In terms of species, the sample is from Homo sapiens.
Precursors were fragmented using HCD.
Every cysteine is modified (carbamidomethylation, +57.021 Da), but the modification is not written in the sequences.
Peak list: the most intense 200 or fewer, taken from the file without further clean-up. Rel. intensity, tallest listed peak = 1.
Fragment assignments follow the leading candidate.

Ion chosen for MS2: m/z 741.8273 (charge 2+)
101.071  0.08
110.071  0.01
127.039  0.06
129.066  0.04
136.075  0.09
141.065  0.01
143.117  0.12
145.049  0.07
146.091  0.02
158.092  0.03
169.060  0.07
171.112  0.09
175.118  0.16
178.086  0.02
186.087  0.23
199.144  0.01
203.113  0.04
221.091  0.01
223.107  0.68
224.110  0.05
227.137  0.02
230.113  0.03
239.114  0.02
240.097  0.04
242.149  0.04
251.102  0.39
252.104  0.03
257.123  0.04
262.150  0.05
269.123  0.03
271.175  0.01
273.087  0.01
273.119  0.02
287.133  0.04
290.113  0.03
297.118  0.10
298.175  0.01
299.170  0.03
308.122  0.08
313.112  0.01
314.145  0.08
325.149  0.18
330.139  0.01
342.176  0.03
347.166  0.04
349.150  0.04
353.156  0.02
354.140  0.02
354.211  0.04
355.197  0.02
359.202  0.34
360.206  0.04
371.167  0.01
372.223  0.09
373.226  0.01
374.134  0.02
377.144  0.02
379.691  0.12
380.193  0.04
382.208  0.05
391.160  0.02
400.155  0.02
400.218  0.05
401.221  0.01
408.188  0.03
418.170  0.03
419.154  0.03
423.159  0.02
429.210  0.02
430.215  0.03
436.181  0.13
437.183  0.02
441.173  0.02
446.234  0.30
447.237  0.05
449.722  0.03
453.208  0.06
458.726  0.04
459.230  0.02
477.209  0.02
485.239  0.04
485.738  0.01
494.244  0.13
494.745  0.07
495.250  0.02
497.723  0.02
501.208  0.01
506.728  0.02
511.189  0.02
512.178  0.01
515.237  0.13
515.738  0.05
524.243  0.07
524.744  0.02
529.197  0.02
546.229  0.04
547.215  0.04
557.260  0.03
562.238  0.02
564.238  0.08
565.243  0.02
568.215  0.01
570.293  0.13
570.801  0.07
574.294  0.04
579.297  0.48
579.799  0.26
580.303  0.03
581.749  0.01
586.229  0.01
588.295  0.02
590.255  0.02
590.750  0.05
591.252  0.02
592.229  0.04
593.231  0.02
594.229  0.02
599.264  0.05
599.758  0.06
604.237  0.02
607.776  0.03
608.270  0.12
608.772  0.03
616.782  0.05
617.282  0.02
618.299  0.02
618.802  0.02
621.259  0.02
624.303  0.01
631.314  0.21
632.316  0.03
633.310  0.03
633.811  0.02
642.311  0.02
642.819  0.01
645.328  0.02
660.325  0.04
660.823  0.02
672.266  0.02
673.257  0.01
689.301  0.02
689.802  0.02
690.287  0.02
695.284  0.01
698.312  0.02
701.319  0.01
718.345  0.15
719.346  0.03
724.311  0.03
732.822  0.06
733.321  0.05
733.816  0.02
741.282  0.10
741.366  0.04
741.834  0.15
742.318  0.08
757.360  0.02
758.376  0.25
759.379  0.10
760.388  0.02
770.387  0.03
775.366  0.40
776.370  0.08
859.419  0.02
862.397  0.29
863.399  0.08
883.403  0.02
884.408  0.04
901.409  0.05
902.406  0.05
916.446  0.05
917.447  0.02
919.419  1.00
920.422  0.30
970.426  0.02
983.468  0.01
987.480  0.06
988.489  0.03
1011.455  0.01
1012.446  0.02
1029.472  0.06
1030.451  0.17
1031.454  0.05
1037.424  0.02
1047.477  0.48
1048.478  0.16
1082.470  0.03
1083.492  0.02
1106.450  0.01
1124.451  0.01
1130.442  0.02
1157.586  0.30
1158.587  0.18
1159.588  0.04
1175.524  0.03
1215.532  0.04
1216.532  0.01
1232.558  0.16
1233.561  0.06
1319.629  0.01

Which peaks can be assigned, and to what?
ion	m/z
y(1)	175.12
y(2)	262.15
y(3)	359.20
y(4)	446.23
y(5)	574.29
y(6)	631.31
y(7)	718.35
y(8)	775.37
y(9)	862.40
y(10)	919.42
y(11)	1047.48
y(11)²⁺	524.24
y(12)	1175.52
y(13)	1232.56
y(13)²⁺	616.78
y(14)²⁺	698.31
b(2)	251.10
b(3)	308.12
b(4)	436.18
b(5)	564.24
b(6)	621.26
b(11)	1037.42
b(12)	1124.45
y(1)-NH3	158.09
y(3)-NH3	342.18
y(4)-NH3	429.21
y(5)-NH3	557.26
y(7)-NH3	701.32
y(8)-H2O	757.36
y(10)-H2O	901.41
y(11)-H2O	1029.47
y(11)-NH3	1030.45
y(11)-H2O²⁺	515.24
y(13)-NH3	1215.53
y(13)-H2O²⁺	607.78
y(13)-NH3²⁺	608.27
y(14)-H2O²⁺	689.30
y(14)-NH3²⁺	689.80
b(3)-H2O	290.11
b(4)-H2O	418.17
b(4)-NH3	419.15
b(5)-H2O	546.23
b(5)-NH3	547.22
b(6)-NH3	604.24
b(7)-H2O	690.29
b(12)-H2O	1106.45
a(2)	223.11
a(4)	408.19
precursor-H2O²⁺	732.82
precursor²⁺	741.83
int. GQ	186.09
int. YG	221.09
int. QQ	257.12
int. QGS	273.12
int. GQQ	314.15
int. QGSG	330.14
int. YGQ	349.15
int. GQQG	371.17
int. YGQQ	477.21
imm(Q)	101.07
imm(Y)	136.08
a(2) 13C	224.11
b(2) 13C	252.10
y(3) 13C	360.21
b(4) 13C	437.18
y(4) 13C	447.24
y(11)-H2O²⁺ 13C	515.74
y(11)²⁺ 13C	524.74
b(5) 13C	565.24
y(13)-NH3²⁺ 13C	608.77
y(13)²⁺ 13C	617.28
y(6) 13C	632.32
y(7) 13C	719.35
precursor-H2O²⁺ 13C	733.32
precursor-H2O²⁺ 13C2	733.82
y(8) 13C	776.37
y(9) 13C	863.40
y(10)-H2O 13C	902.41
y(10) 13C	920.42
y(11)-NH3 13C	1031.45
y(11) 13C	1048.48
y(13)-NH3 13C	1216.53
y(13) 13C	1233.56

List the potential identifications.
SYGQQGSGSGQSPSR (99%)

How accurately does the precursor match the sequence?
Error in ppm: -6.4 (calculated m/z 741.8320).

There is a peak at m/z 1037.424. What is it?
m/z: 1037.424 | Ion: b(11) | Description: the first 11 residues (SYGQQGSGSGQ), charge 1+